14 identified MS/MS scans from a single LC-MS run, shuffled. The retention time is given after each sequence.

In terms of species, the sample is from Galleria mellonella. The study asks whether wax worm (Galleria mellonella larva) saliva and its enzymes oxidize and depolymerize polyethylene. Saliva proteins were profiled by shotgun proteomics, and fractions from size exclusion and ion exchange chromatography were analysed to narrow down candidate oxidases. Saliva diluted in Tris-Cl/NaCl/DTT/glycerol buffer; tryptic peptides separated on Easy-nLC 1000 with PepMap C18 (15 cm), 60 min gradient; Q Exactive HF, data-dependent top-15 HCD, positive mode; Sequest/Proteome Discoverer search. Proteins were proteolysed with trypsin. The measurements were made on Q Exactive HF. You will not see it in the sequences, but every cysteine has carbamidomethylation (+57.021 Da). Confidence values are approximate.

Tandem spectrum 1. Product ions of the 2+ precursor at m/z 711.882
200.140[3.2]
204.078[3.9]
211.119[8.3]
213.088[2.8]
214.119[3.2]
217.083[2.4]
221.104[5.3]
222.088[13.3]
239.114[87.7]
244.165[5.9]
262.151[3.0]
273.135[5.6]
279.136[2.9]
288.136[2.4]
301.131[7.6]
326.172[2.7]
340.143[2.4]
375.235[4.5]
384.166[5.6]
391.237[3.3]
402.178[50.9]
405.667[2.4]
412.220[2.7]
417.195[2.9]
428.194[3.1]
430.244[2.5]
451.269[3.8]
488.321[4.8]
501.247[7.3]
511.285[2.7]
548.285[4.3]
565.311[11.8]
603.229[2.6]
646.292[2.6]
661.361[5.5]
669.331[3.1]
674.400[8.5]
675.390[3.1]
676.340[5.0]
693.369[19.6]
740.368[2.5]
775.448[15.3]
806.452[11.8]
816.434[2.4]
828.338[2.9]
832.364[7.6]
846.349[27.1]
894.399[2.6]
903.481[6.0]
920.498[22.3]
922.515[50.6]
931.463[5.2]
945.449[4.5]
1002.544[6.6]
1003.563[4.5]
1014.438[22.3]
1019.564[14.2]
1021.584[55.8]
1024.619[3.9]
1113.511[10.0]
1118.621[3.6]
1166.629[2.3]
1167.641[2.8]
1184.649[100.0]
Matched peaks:
262.151: y2 +SR
375.235: y3 +L
488.321: y4 +I
674.400: y5 +W
775.448: y6 +T
922.515: y7 +F
1021.584: y8 +V
1184.649: y9 +Y
661.361: y10 2+ +H
239.114: b2 +TH
402.178: b3 +Y
501.247: b4 +V
1166.629: y9-H2O
221.104: b2-H2O
384.166: b3-H2O
211.119: a2
273.135: int(HY-CO)
288.136: int(TW)
301.131: int(HY)
548.285: int(FTWI)
1167.641: y9-H2O isotope
Top hit: THYVFTWILSR
Confidence: confident, 99%
RT: 52.0 min

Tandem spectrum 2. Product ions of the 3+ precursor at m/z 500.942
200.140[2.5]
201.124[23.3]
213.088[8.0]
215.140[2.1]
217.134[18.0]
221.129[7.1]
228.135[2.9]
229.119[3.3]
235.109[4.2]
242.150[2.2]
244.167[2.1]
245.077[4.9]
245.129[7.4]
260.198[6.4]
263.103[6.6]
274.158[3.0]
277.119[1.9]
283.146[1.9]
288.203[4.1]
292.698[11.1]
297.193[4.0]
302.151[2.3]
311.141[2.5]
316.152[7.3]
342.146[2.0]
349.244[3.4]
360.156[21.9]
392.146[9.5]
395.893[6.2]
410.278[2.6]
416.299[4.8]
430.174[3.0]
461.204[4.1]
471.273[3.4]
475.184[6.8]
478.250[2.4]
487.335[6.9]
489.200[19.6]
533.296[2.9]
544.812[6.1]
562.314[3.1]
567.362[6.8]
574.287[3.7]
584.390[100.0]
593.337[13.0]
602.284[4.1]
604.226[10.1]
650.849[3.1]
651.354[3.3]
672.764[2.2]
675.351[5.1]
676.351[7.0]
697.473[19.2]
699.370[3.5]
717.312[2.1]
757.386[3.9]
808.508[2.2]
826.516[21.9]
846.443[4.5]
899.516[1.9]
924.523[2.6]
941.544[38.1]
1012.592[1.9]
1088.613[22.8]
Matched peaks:
288.203: y2 +LR
416.299: y3 +K
487.335: y4 +A
584.390: y5 +P
292.698: y5 2+
697.473: y6 +I
349.244: y6 2+
826.516: y7 +E
941.544: y8 +D
471.273: y8 2+
1088.613: y9 +F
544.812: y9 2+
593.337: y10 2+ +P
395.893: y10 3+
650.849: y11 2+ +D
201.124: b2 +SL
316.152: b3 +D
200.140: y3-NH3 2+
567.362: y5-NH3
808.508: y7-H2O
924.523: y8-NH3
213.088: int(DP)
217.134: int(PF-CO)
229.119: int(LD)
235.109: int(FD-CO)
245.077: int(DE)
245.129: int(PF)
263.103: int(FD)
297.193: int(PAK)
360.156: int(DPF)
392.146: int(FDE)
410.278: int(IPAK)
475.184: int(DPFD)
489.200: int(PFDE)
602.284: int(PFDEI)
651.354: y11 2+ isotope
Top hit: SLDPFDEIPAKLR
Confidence: confident, 99%
RT: 47.8 min

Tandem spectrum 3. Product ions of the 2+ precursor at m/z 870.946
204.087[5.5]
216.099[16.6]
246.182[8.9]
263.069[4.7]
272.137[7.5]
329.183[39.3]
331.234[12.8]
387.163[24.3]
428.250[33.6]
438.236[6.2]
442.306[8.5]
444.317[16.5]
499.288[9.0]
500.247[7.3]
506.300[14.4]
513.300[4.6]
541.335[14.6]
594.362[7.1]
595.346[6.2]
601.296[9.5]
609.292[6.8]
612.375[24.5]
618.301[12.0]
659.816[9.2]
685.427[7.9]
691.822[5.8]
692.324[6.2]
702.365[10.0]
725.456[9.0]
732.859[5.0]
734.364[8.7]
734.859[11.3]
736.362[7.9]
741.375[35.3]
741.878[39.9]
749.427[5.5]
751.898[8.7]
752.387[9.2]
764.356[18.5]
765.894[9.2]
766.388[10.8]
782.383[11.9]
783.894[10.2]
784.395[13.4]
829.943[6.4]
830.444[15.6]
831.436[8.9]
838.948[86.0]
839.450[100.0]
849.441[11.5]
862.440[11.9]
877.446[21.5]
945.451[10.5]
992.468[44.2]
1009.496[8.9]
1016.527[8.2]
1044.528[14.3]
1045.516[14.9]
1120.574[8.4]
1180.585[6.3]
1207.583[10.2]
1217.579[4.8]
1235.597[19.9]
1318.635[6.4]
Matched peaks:
246.182: y2 +VK
506.300: y4 +M(ox)L
749.427: y6 +KD
272.137: b2 +RD
387.163: b3 +D
500.247: b4 +L
601.296: b5 +T
764.356: b6 +Y
877.446: b7 +L
992.468: b8 +D
1120.574: b9 +K
1235.597: b10 +D
618.301: b10 2+
691.822: b11 2+ +M(ox)
442.306: y4-CH4SO
685.427: y6-CH4SO
783.894: y13-H2O 2+
784.395: y13-NH3 2+
1217.579: b10-H2O
609.292: b10-H2O 2+
1318.635: b11-CH4SO
736.362: a6
838.948: parent-CH4SO 2+
862.440: parent-NH3 2+
692.324: b11 2+ isotope
839.450: parent-CH4SO 2+ isotope
Top hit: RDDLTYLDKDM(ox)LVK
Confidence: confident, 99%
RT: 27.7 min

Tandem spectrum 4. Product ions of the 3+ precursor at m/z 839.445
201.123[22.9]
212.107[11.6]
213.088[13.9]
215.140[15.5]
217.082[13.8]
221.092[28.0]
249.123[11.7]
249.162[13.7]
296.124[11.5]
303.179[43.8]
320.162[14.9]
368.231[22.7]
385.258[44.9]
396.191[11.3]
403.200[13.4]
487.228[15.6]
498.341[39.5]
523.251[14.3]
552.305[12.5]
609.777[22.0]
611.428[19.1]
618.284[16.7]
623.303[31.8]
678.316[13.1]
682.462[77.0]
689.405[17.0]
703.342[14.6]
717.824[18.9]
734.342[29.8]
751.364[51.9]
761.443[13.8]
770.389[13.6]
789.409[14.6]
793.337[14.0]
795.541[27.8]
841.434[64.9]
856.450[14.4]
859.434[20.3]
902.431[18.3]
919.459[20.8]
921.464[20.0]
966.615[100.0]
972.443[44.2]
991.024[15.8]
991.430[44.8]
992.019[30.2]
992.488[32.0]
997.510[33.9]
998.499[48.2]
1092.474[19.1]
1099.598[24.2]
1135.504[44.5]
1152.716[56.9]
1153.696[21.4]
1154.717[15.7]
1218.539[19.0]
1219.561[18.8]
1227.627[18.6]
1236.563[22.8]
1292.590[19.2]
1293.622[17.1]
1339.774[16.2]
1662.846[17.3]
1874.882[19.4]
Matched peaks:
385.258: y3 +PLR
498.341: y4 +L
611.428: y5 +L
682.462: y6 +A
795.541: y7 +L
966.615: y9 +GN
1152.716: y11 +SV
770.389: b7
972.443: b9 +SD
1135.504: b10 +Y
1236.563: b11 +T
368.231: y3-NH3
1218.539: b11-H2O
609.777: b11-H2O 2+
717.824: b13-NH3 2+
Top hit: PAYHSTLSDYTQSVGNLALLPLR
Confidence: confident, 99%
RT: 61.3 min

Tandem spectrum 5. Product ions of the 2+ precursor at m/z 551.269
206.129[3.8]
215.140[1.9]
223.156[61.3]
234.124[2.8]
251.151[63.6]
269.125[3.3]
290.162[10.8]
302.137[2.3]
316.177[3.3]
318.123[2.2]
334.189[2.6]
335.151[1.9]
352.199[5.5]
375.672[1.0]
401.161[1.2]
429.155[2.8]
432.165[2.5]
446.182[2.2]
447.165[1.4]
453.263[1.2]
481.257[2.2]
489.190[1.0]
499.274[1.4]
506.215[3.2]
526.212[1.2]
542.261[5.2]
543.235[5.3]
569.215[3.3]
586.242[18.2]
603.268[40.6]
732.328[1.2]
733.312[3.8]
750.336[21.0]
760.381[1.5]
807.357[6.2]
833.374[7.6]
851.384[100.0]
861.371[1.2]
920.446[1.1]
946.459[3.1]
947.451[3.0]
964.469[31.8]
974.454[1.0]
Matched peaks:
335.151: y2 +CR
506.215: y4 +GN
603.268: y5 +P
302.137: y5 2+
750.336: y6 +F
375.672: y6 2+
851.384: y7 +T
964.469: y8 +L
251.151: b2 +HL
352.199: b3 +T
318.123: y2-NH3
432.165: y3-NH3
489.190: y4-NH3
586.242: y5-NH3
733.312: y6-NH3
833.374: y7-H2O
946.459: y8-H2O
947.451: y8-NH3
334.189: b3-H2O
481.257: b4-H2O
223.156: a2
542.261: parent-H2O 2+
215.140: int(LT)
269.125: int(PGN)
429.155: int(PGNC)
Top hit: HLTFPGNCR
Confidence: confident, 99%
RT: 12.8 min

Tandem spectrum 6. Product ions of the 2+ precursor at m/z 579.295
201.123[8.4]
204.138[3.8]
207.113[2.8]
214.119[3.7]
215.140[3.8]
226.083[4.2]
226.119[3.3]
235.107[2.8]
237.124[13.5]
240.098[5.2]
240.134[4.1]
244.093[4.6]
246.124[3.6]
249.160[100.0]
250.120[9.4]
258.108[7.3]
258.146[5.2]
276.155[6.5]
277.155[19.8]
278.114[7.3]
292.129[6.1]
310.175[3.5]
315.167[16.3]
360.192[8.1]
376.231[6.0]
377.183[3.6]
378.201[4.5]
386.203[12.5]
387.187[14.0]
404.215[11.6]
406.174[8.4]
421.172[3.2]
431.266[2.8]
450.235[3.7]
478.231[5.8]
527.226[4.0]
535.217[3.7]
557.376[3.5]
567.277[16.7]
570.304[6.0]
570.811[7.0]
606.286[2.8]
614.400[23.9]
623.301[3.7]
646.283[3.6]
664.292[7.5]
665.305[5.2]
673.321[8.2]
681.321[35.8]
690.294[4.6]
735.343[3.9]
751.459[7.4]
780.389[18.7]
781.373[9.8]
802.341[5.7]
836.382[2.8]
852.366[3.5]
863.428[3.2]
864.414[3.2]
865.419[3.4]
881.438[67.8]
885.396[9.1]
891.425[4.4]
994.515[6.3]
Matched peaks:
276.155: y2 +EK
404.215: y3 +Q
567.277: y4 +Y
681.321: y5 +N
780.389: y6 +V
881.438: y7 +T
994.515: y8 +I
277.155: b2 +YI
378.201: b3 +T
258.146: y2-H2O
386.203: y3-H2O
387.187: y3-NH3
664.292: y5-NH3
863.428: y7-H2O
360.192: b3-H2O
249.160: a2
201.123: int(TV)
214.119: int(VN)
215.140: int(IT)
240.098: int(QE-H2O)
250.120: int(NY-CO)
258.108: int(QE)
278.114: int(NY)
292.129: int(YQ)
315.167: int(TVN)
377.183: int(VNY)
406.174: int(NYQ)
421.172: int(YQE)
478.231: int(TVNY)
535.217: int(NYQE)
Top hit: YITVNYQEK
Confidence: probable, 90%
RT: 19.4 min

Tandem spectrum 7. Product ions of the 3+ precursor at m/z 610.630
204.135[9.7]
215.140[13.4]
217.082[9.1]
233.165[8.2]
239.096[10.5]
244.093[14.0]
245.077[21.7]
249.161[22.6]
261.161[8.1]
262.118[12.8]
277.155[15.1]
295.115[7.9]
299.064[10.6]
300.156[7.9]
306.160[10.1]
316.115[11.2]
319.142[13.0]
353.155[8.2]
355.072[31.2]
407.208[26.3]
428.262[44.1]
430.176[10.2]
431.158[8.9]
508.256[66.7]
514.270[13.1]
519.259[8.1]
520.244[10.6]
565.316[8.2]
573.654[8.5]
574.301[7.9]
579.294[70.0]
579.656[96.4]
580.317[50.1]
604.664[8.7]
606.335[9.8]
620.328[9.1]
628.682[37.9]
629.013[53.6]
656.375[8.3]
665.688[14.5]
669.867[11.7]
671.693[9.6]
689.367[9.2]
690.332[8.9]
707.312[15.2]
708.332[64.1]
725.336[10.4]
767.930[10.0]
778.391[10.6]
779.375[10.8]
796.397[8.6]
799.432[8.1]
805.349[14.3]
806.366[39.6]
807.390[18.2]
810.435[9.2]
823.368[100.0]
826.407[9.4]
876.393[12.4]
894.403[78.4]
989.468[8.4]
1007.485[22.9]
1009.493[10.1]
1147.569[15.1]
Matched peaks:
306.160: y2 +MR
407.208: y3 +T
508.256: y4 +T
579.294: y5 +A
708.332: y6 +E
823.368: y7 +D
894.403: y8 +A
1007.485: y9 +I
277.155: b2 +YL
520.244: b4 +EN
690.332: y6-H2O
805.349: y7-H2O
876.393: y8-H2O
989.468: y9-H2O
707.312: b6-NH3
249.161: a2
217.082: int(DE-CO)
244.093: int(EN)
245.077: int(DE)
262.118: int(NF)
300.156: int(IAD)
316.115: int(ADE)
319.142: int(NFG)
Top hit: YLENFGVIADEATTMR
Confidence: confident, 99%
RT: 55.2 min

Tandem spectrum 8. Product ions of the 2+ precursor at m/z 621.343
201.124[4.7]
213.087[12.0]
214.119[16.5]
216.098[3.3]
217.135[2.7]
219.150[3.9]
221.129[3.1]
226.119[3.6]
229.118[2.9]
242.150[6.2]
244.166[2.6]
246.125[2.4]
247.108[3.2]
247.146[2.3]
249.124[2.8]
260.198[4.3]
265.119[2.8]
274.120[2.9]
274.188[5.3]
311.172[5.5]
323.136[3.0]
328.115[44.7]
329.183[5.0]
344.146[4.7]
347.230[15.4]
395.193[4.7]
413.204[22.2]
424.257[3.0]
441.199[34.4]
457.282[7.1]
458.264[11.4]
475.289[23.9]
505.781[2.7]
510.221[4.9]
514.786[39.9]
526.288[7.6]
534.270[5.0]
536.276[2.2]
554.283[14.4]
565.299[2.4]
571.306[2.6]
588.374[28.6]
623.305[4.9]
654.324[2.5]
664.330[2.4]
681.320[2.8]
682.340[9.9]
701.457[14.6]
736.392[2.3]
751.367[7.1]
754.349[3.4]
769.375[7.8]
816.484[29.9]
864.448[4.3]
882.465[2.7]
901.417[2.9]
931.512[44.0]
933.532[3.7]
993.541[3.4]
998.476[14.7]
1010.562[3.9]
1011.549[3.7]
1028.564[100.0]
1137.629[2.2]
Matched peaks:
260.198: y2 +LK
347.230: y3 +S
475.289: y4 +Q
588.374: y5 +I
701.457: y6 +I
816.484: y7 +D
931.512: y8 +D
1028.564: y9 +P
514.786: y9 2+
214.119: b2 +NV
311.172: b3 +P
457.282: y4-H2O
458.264: y4-NH3
1010.562: y9-H2O
505.781: y9-H2O 2+
201.124: int(SL)
213.087: int(PD)
216.098: int(QS)
229.118: int(DI)
242.150: int(IQ)
328.115: int(PDD)
329.183: int(IQS)
344.146: int(DDI)
441.199: int(PDDI)
554.283: int(PDDII)
682.340: int(PDDIIQ)
Top hit: NVPDDIIQSLK
Confidence: confident, 99%
RT: 45.0 min

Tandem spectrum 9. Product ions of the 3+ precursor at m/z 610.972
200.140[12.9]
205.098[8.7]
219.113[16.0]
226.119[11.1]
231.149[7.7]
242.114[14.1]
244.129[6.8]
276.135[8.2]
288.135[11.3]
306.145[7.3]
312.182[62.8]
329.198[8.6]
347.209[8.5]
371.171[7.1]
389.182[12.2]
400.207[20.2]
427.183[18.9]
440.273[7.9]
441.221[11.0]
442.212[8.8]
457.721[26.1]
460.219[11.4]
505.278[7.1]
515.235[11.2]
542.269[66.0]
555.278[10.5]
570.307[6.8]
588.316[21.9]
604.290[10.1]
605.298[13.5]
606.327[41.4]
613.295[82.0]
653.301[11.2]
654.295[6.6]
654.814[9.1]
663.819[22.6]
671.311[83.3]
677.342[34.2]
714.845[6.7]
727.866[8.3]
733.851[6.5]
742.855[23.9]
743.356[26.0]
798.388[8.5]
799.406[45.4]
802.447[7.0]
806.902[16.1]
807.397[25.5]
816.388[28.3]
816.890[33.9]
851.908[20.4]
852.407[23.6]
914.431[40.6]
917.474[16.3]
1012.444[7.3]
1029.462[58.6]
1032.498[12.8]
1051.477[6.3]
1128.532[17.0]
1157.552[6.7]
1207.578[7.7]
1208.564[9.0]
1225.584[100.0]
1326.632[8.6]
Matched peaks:
312.182: y2 +HR
441.221: y3 +E
542.269: y4 +T
671.311: y5 +E
799.406: y6 +K
400.207: y6 2+
914.431: y7 +D
457.721: y7 2+
1029.462: y8 +D
515.235: y8 2+
1128.532: y9 +V
1225.584: y10 +P
613.295: y10 2+
1326.632: y11 +T
663.819: y11 2+
742.855: y13 2+ +GT
816.388: y14 2+ +F
851.908: y15 2+ +A
200.140: b2 +KA
347.209: b3 +F
505.278: b5 +GT
606.327: b6 +T
802.447: b8 +PV
917.474: b9 +D
1032.498: b10 +D
653.301: y5-H2O
1012.444: y8-NH3
1207.578: y10-H2O
1208.564: y10-NH3
604.290: y10-H2O 2+
654.814: y11-H2O 2+
733.851: y13-H2O 2+
329.198: b3-H2O
588.316: b6-H2O
605.298: parent-NH3 3+
205.098: int(FG)
219.113: int(AF)
244.129: int(DK)
276.135: int(AFG)
288.135: int(FGT-H2O)
306.145: int(FGT)
427.183: int(PVDD)
555.278: int(PVDDK)
743.356: y13 2+ isotope
816.890: y14 2+ isotope
852.407: y15 2+ isotope
Top hit: KAFGTTPVDDKETEHR
Confidence: confident, 99%
RT: 6.8 min

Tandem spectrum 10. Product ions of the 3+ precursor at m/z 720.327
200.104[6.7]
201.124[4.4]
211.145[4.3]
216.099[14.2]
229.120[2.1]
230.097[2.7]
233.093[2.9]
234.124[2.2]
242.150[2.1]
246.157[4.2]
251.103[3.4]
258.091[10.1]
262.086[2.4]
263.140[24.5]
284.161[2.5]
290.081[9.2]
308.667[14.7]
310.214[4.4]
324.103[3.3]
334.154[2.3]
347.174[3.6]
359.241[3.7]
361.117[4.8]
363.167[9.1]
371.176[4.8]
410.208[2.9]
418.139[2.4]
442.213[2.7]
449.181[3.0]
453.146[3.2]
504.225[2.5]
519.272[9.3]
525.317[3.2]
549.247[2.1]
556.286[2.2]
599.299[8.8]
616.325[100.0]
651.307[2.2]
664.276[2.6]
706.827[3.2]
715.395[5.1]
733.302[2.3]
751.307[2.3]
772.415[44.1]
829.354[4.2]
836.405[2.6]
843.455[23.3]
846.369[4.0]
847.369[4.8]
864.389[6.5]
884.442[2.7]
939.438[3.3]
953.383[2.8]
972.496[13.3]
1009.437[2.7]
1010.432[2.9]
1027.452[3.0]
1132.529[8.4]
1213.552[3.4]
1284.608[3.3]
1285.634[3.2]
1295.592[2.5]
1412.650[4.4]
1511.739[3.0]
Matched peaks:
246.157: y2 +AR
359.241: y3 +I
519.272: y4 +C
616.325: y5 +P
308.667: y5 2+
715.395: y6 +V
772.415: y7 +G
843.455: y8 +A
972.496: y9 +E
1132.529: y10 +C
1295.592: y11 +Y
216.099: b2 +TN
363.167: b3 +F
549.247: b4 +W
664.276: b5 +D
751.307: b6 +S
864.389: b7 +L
1027.452: b8 +Y
599.299: y5-NH3
733.302: b6-H2O
847.369: b7-NH3
1009.437: b8-H2O
1010.432: b8-NH3
201.124: int(SL)
230.097: int(PC-CO)
258.091: int(PC)
262.086: int(CE-CO)
290.081: int(CE)
324.103: int(YC)
334.154: int(FW)
361.117: int(CEA)
371.176: int(PCI)
418.139: int(CEAG)
442.213: int(PCIA)
449.181: int(FWD)
453.146: int(YCE)
Top hit: TNFWDSLYCEAGVPCIAR
Confidence: probable, 90%
RT: 67.8 min

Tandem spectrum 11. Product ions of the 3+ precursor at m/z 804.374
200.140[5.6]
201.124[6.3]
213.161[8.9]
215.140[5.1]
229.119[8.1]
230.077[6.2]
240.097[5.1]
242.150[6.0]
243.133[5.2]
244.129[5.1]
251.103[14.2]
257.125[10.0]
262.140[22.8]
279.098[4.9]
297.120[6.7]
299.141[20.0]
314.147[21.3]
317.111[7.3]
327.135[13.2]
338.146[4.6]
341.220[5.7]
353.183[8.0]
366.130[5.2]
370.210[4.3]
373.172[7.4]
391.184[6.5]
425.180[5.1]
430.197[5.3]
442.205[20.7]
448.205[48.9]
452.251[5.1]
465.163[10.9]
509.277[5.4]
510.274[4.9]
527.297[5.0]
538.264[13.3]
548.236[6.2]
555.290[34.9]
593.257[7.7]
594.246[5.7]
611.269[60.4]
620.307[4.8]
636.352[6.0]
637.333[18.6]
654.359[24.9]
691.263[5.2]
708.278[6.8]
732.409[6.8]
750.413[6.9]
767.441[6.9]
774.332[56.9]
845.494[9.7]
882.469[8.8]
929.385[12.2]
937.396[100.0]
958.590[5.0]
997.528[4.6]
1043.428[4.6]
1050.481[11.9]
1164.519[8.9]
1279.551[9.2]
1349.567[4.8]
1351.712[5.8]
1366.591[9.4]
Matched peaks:
262.140: y2 +DK
391.184: y3 +E
448.205: y4 +G
611.269: y5 +Y
774.332: y6 +Y
937.396: y7 +Y
1050.481: y8 +I
1164.519: y9 +N
1279.551: y10 +D
1366.591: y11 +S
314.147: b3 +NAQ
442.205: b4 +Q
555.290: b5 +L
654.359: b6 +V
767.441: b7 +L
882.469: b8 +D
244.129: y2-H2O
373.172: y3-H2O
430.197: y4-H2O
593.257: y5-H2O
594.246: y5-NH3
1349.567: y11-NH3
297.120: b3-NH3
425.180: b4-NH3
538.264: b5-NH3
636.352: b6-H2O
637.333: b6-NH3
750.413: b7-NH3
527.297: a5
201.124: int(LD-CO)
213.161: int(LV)
229.119: int(LD)
230.077: int(DN)
242.150: int(QL)
251.103: int(YS)
257.125: int(QQ)
279.098: int(DY)
299.141: int(YY-CO)
317.111: int(SDN)
327.135: int(YY)
341.220: int(QLV)
366.130: int(DYS)
370.210: int(QQL)
465.163: int(YGED)
Top hit: NAQQLVLDYSDNIYYYGEDK
Confidence: confident, 99%
RT: 60.0 min

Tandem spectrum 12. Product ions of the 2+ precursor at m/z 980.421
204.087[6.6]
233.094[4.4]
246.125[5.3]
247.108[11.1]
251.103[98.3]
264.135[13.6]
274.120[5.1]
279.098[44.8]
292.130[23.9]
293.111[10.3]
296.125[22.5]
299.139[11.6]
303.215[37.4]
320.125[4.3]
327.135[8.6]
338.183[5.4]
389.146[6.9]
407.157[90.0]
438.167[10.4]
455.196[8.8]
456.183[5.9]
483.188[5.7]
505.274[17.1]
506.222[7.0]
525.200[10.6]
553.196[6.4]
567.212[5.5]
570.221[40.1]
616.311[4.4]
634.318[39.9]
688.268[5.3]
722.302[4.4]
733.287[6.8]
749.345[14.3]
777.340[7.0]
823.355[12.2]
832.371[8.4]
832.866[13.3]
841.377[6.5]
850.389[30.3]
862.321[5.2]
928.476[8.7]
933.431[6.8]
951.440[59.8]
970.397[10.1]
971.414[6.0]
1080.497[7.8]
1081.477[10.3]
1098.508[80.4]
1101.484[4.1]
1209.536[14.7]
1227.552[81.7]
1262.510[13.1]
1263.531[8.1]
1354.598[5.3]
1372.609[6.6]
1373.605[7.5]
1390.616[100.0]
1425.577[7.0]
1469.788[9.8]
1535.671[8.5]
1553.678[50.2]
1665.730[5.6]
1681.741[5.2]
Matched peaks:
303.215: y2 +RK
505.274: y4 +SD
634.318: y5 +E
749.345: y6 +D
850.389: y7 +T
951.440: y8 +T
1098.508: y9 +F
1227.552: y10 +E
1390.616: y11 +Y
1553.678: y12 +Y
777.340: y12 2+
1681.741: y13 +Q
841.377: y13 2+
279.098: b2 +DY
407.157: b3 +Q
570.221: b4 +Y
733.287: b5 +Y
862.321: b6 +E
616.311: y5-H2O
933.431: y8-H2O
1080.497: y9-H2O
1081.477: y9-NH3
1209.536: y10-H2O
1372.609: y11-H2O
1535.671: y12-H2O
832.866: y13-NH3 2+
389.146: b3-H2O
553.196: b4-NH3
251.103: a2
971.414: parent-H2O 2+
264.135: int(YQ-CO)
292.130: int(YQ)
299.139: int(YY-CO)
327.135: int(YY)
455.196: int(YQY)
1373.605: y11-H2O isotope
Top hit: DYQYYEFTTDESDRK
Confidence: confident, 99%
RT: 32.4 min

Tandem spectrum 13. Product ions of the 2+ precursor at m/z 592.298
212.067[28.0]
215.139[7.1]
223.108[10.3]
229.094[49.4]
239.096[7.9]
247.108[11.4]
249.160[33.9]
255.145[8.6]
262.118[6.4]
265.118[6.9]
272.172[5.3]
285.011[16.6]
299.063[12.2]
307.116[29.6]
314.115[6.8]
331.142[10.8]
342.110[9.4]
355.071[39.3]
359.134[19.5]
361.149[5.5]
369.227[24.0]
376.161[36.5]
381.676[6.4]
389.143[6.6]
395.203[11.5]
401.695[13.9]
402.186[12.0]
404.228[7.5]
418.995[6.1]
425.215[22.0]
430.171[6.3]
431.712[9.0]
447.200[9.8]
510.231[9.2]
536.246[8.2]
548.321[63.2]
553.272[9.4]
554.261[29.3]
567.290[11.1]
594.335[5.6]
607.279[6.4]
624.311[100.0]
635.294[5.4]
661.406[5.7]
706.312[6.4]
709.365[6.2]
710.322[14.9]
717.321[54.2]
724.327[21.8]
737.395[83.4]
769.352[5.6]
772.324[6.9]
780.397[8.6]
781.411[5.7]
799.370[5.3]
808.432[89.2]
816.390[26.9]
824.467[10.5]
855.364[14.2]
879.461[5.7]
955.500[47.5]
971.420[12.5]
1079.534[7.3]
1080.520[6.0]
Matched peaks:
404.228: y3 +QTR
567.290: y4 +Y
624.311: y5 +G
737.395: y6 +L
808.432: y7 +A
955.500: y8 +F
229.094: b2 +NN
376.161: b3 +F
447.200: b4 +A
607.279: y5-NH3
212.067: b2-NH3
359.134: b3-NH3
430.171: b4-NH3
262.118: int(NF)
Top hit: NNFALGYQTR
Confidence: confident, 99%
RT: 24.7 min

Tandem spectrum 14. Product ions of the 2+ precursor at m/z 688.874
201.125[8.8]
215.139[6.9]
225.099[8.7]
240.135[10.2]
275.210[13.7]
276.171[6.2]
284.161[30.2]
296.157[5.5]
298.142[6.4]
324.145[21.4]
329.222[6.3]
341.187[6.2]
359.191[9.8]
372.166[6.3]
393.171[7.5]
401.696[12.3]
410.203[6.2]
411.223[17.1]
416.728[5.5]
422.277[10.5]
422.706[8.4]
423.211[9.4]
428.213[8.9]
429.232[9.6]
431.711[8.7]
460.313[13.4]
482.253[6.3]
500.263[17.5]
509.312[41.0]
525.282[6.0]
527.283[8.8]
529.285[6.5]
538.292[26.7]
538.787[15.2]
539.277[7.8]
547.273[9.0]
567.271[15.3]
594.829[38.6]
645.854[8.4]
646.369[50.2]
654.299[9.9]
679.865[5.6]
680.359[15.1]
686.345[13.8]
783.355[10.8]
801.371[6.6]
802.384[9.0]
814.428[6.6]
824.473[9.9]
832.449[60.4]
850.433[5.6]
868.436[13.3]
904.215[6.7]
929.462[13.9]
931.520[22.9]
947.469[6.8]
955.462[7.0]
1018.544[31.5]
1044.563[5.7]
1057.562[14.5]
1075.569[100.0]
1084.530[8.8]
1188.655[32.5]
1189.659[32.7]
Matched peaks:
275.210: y2 +KK
422.277: y3 +F
509.312: y4 +S
646.369: y5 +H
832.449: y6 +W
416.728: y6 2+
931.520: y7 +V
1018.544: y8 +S
1075.569: y9 +G
538.292: y9 2+
1188.655: y10 +L
594.829: y10 2+
359.191: b4
868.436: b8
955.462: b9 +S
814.428: y6-H2O
1057.562: y9-H2O
529.285: y9-H2O 2+
284.161: b3-H2O
341.187: b4-H2O
428.213: b5-H2O
527.283: b6-H2O
850.433: b8-H2O
1084.530: b10-H2O
679.865: parent-H2O 2+
680.359: parent-NH3 2+
215.139: int(TL)
225.099: int(HS)
276.171: int(FK)
324.145: int(WH)
372.166: int(HSF)
500.263: int(HSFK)
1189.659: y10 isotope
Top hit: STLGSVWHSFKK
Confidence: confident, 99%
RT: 24.8 min